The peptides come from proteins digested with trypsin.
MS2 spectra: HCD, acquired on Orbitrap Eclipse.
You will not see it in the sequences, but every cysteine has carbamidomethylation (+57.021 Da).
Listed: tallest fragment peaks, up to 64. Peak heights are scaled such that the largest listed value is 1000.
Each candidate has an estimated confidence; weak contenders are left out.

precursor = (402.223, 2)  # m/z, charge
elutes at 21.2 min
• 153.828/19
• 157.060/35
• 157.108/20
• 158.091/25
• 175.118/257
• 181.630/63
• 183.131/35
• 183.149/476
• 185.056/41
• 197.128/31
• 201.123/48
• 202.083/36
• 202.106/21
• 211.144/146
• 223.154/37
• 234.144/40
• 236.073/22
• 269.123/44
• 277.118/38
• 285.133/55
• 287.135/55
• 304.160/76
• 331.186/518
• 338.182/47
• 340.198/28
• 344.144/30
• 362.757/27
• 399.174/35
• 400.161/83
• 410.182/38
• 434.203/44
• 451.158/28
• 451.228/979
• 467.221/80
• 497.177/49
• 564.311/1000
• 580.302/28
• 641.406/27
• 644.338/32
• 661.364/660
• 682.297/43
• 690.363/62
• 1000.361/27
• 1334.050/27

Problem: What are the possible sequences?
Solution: {"AAPLFER": "99%"}

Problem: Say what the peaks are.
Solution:
y1 175.118
y2 304.160
y3 451.228
y4 564.311
y5 661.364
y5 2+ 331.186
y1-H2O 157.108
y1-NH3 158.091
y2-NH3 287.135
y3-NH3 434.203
y5-NH3 644.338
int(PL-CO) 183.149
int(PL) 211.144
int(FE) 277.118

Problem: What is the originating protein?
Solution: Fatty acid elongase 2 (ELO2, P25358), residues 9 to 15.

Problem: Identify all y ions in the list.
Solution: y1, y2, y3, y4 and y5.

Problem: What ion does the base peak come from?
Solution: What appears at m/z 564.311 is y4, namely the last 4 residues (LFER), charge 1+.